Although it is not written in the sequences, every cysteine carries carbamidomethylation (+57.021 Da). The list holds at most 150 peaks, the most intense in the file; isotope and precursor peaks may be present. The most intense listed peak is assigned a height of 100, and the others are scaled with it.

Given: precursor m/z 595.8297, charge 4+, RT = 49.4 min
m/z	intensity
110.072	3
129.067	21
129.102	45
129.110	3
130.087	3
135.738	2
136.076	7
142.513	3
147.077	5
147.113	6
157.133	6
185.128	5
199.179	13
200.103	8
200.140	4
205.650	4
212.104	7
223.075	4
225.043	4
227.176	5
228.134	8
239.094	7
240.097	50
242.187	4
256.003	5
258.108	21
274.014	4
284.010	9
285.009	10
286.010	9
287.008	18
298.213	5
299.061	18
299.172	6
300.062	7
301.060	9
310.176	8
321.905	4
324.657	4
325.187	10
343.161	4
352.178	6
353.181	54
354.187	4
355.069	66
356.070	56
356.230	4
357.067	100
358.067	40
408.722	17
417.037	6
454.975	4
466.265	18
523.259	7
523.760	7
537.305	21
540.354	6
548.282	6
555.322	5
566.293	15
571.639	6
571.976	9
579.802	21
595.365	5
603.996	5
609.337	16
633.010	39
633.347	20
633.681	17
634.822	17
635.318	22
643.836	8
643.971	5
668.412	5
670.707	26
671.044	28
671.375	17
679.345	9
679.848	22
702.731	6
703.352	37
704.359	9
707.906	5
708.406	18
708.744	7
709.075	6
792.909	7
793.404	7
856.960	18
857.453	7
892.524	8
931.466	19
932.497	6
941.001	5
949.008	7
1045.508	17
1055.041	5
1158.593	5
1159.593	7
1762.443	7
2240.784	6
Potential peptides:
#1 EQLLALKNLAQLNDIHQQYK (near certain, 99%)
Mods: none | Formula: C106H174N30O32 | Theoretical neutral mass: 2379.2910 Da | Share of listed intensity explained: 61% | Organism: Homo sapiens | Order not shown by the fragments: E1-Q2, N8-L9
Interpreted peaks: H immonium at 110.072; y1-H2O at 129.102; y1-NH3 at 130.087; Y immonium at 136.076; y2-NH3^2 at 147.077; y1 at 147.113; internal LA-CO at 157.133; internal LA at 185.128; internal LL-CO at 199.179; internal AQ at 200.103; internal NL-CO at 200.140; internal LL at 227.176; internal NL at 228.134; b2-H2O at 240.097; internal LK at 242.187; b2 at 258.108; internal LLA at 298.213; internal NLA at 299.172; y2 at 310.176; internal LND at 343.161; y5^2 at 352.178; b3-H2O at 353.181; b3-H2O M+1 at 354.187; internal LKN at 356.230; y6^2 at 408.722; b4-H2O at 466.265; y8^2 at 523.259; y8^2 M+1 at 523.760; b5-H2O at 537.305; y4-H2O at 548.282; b5 at 555.322; y4 at 566.293; y14^3 at 571.639; y14^3 M+1 at 571.976; y9^2 at 579.802; y15^3 at 609.337; y16^3 at 633.010; y16^3 M+1 at 633.347; y16^3 M+2 at 633.681; y10-H2O^2 at 634.822; y10-NH3^2 at 635.318; y10^2 at 643.836; b12^2 at 668.412; y17^3 at 670.707; y17^3 M+1 at 671.044; y17^3 M+2 at 671.375; y11^2 at 679.345; y5 at 703.352; y5 M+1 at 704.359; y18^3 at 708.406; y18^3 M+1 at 708.744; y18^3 M+2 at 709.075; y13^2 at 792.909; y13^2 M+1 at 793.404; y14^2 at 856.960; b8-H2O at 892.524; y7 at 931.466; y16^2 at 949.008; y8 at 1045.508; y9 at 1158.593; y9 M+1 at 1159.593

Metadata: Taxonomy: Homo sapiens. The peptides come from proteins digested with trypsin. Peptides were fragmented with HCD.